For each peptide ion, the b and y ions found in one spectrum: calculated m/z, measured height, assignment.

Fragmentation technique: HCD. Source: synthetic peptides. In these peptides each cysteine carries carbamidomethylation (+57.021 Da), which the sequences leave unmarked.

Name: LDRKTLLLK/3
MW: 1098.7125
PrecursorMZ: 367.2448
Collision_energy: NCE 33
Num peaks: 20
147.113 999 y1
187.144 160 y3++
229.118 70 b2
243.686 20 y4++
257.161 20 b4++
260.197 629 y2
307.685 200 b5++
358.257 40 y6++
364.227 160 b6++
373.281 270 y3
385.219 100 b3
420.769 100 b7++
436.308 100 y7++
477.311 20 b8++
486.365 140 y4
493.821 310 y8++
513.314 310 b4
614.362 360 b5
727.446 589 b6
840.530 270 b7

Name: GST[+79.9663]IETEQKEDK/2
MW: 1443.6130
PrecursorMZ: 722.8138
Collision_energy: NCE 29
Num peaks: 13
145.061 60 b2
147.113 150 y1
262.140 240 y2
326.075 270 b3
391.182 100 y3
503.738 70 y8++
519.277 110 y4
560.280 290 y9++
647.336 150 y5
776.378 170 y6
877.426 649 y7
1006.469 999 y8
1119.553 360 y9

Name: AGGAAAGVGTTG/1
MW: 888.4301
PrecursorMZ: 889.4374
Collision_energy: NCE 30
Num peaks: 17
129.066 10 b2
177.087 120 y2
186.087 90 b3
257.124 400 b4
278.135 90 y3
328.162 889 b5
335.156 110 y4
399.199 519 b6
434.225 140 y5
456.220 999 b7
491.246 370 y6
555.289 769 b8
562.283 280 y7
612.310 200 b9
633.320 80 y8
713.358 110 b10
814.405 40 b11

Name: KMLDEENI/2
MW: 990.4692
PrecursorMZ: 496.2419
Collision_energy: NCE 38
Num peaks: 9
132.102 999 y1
246.145 246 y2
260.143 328 b2
309.152 41 b5++
373.227 862 b3
488.254 903 b4
617.296 616 b5
746.339 370 b6
860.382 205 b7

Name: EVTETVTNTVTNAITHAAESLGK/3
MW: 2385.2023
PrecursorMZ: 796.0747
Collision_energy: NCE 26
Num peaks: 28
204.134 50 y2
229.118 160 b2
317.218 20 y3
330.166 70 b3
404.250 70 y4
459.209 20 b4
533.293 30 y5
560.256 40 b5
604.330 30 y6
656.846 100 y13++
659.325 30 b6
675.367 40 y7
706.381 100 y14++
756.904 130 y15++
812.426 60 y8
813.926 230 y16++
856.429 110 b16++
864.450 999 y17++
913.474 110 y9
913.984 460 y18++
964.508 500 y19++
1026.558 60 y10
1029.029 200 y20++
1079.553 539 y21++
1097.595 30 y11
1211.638 40 y12
1312.686 130 y13
1411.754 20 y14

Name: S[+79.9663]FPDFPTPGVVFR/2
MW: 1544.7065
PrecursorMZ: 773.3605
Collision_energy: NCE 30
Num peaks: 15
175.119 20 y1
315.074 10 b2
322.187 30 y2
421.256 40 y3
436.753 30 y8++
510.287 120 y9++
527.154 20 b4
616.327 549 y11++
674.398 230 y6
689.861 40 y12++
775.446 60 y7
872.499 999 y8
1019.567 180 y9
1134.594 140 y10
1231.647 110 y11

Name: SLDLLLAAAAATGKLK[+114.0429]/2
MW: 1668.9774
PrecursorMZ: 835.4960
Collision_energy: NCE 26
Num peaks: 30
201.123 30 b2
261.156 440 y1
316.150 170 b3
374.240 290 y2
429.234 300 b4
502.335 140 y3
542.318 480 b5
559.356 470 y4
621.382 30 y12++
655.403 340 b6
660.404 539 y5
677.924 30 y13++
726.440 380 b7
731.441 829 y6
735.438 40 y14++
797.477 430 b8
802.478 989 y7
868.514 519 b9
873.515 999 y8
939.551 360 b10
944.552 959 y9
1010.588 200 b11
1015.589 949 y10
1111.636 120 b12
1128.674 589 y11
1168.657 30 b13
1241.758 130 y12
1296.752 50 b14
1409.836 290 b15
1469.869 20 y14

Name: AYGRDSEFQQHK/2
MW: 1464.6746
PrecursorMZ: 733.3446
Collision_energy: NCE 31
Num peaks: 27
147.113 210 y1
235.108 50 b2
284.172 639 y2
292.129 20 b3
390.170 20 b7++
412.230 100 y3
448.230 60 b4
463.704 40 b8++
527.733 130 b9++
540.289 50 y4
563.257 140 b5
587.784 20 y9++
591.762 80 b10++
616.294 60 y10++
650.289 40 b6
660.292 330 b11++
687.357 110 y5
697.826 30 y11++
779.332 310 b7
816.400 20 y6
903.432 80 y7
926.400 210 b8
1018.459 60 y8
1054.459 460 b9
1182.517 999 b10
1231.581 30 y10
1319.576 140 b11

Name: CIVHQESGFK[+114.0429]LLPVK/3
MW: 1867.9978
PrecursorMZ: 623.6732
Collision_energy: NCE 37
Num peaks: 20
147.113 549 y1
246.181 190 y2
274.122 240 b2
319.658 50 b5++
343.234 999 y3
373.190 90 b3
384.179 30 b6++
456.318 320 y4
510.249 190 b4
569.402 170 y5
638.308 180 b5
748.915 60 y12++
767.350 180 b6
811.540 120 y6
854.383 90 b7
911.404 190 b8
1015.630 40 y8
1058.472 280 b9
1102.662 40 y9
1359.763 50 y11

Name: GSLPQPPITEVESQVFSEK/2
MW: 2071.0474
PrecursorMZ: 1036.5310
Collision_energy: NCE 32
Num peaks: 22
147.113 20 y1
258.145 30 b3
276.155 10 y2
355.198 20 b4
363.187 50 y3
483.256 30 b5
510.256 60 y4
609.324 20 y5
737.383 20 y6
746.880 40 y13++
790.446 10 b8
795.406 999 y14++
824.415 50 y7
907.962 30 y16++
953.457 40 y8
964.504 10 y17++
1052.526 40 y9
1181.568 30 y10
1282.616 80 y11
1395.700 20 y12
1492.753 70 y13
1589.806 280 y14

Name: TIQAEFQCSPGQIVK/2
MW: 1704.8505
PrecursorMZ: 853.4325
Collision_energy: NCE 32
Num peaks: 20
147.113 210 y1
215.139 360 b2
246.181 230 y2
343.198 509 b3
359.265 170 y3
414.235 230 b4
487.324 60 y4
508.763 20 y9++
543.277 120 b5
544.345 60 y5
641.398 999 y6
690.346 30 b6
728.430 480 y7
818.404 40 b7
888.461 629 y8
1016.519 320 y9
1163.588 679 y10
1292.630 430 y11
1363.667 500 y12
1491.726 120 y13

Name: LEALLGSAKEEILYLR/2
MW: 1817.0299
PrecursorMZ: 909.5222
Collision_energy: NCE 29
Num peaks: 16
175.119 154 y1
243.134 230 b2
314.171 538 b3
427.255 307 b4
639.856 230 y11++
696.398 307 y12++
752.940 307 y13++
788.459 461 y14++
806.477 77 y6
852.980 77 y15++
935.520 230 y7
1063.615 230 y8
1134.652 230 y9
1221.684 230 y10
1278.705 999 y11
1391.789 384 y12